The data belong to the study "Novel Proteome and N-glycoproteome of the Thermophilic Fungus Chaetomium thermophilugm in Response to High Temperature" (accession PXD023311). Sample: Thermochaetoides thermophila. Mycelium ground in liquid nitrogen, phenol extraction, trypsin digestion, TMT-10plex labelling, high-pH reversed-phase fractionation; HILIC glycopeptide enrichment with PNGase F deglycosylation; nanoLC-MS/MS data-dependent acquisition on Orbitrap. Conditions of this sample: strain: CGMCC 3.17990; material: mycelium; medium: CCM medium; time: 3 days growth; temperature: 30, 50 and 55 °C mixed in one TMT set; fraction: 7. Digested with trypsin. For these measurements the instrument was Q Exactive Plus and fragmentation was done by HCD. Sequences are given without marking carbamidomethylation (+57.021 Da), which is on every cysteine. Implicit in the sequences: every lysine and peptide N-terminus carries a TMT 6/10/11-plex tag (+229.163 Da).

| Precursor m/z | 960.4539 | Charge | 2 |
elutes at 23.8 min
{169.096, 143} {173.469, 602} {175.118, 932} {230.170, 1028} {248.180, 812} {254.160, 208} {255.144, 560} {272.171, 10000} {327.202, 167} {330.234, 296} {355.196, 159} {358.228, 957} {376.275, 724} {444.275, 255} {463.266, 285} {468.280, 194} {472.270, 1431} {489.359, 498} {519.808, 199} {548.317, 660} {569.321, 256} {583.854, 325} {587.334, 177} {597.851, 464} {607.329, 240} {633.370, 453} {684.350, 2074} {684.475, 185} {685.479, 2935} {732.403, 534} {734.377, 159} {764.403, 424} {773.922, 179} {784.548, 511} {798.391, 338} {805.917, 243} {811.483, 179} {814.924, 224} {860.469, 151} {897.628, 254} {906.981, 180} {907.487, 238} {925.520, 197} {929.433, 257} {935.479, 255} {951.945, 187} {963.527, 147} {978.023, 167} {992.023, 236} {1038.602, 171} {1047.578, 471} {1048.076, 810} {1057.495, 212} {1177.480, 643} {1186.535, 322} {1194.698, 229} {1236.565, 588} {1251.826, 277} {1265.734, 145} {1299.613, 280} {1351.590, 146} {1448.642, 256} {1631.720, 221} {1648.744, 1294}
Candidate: QNPN(+0.98)NMQELFSDPR (0.99)
Molecular formula: C78[13C]4H127N22[15N]O28S
Theoretical neutral mass: 1918.9046 Da
Bonds covered: 11 of 13
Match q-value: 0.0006
Organism: Chaetomium thermophilum
Precursor neutral mass: 1918.893 Da
Interpreted peaks: y1 +R (175.118), y2 +P (272.171), y6 (734.377), y10 (1236.565), y11 +N(+0.98) (1351.590), y12 +P (1448.642), b1 +Q (358.228), b2 +N (472.270), b3 +P (569.321), b4 +N(+0.98) (684.350), b5 +N (798.391), b6 +M (929.433), b7 +Q (1057.495), b8 +E (1186.535), b9 +L (1299.613), b12 +FSD (1648.744), y2-H2O (254.160), y2-NH3 (255.144), b12-NH3 (1631.720), a1 (330.234), a2 (444.275), precursor-NH3++ (951.945), tag ion (230.170)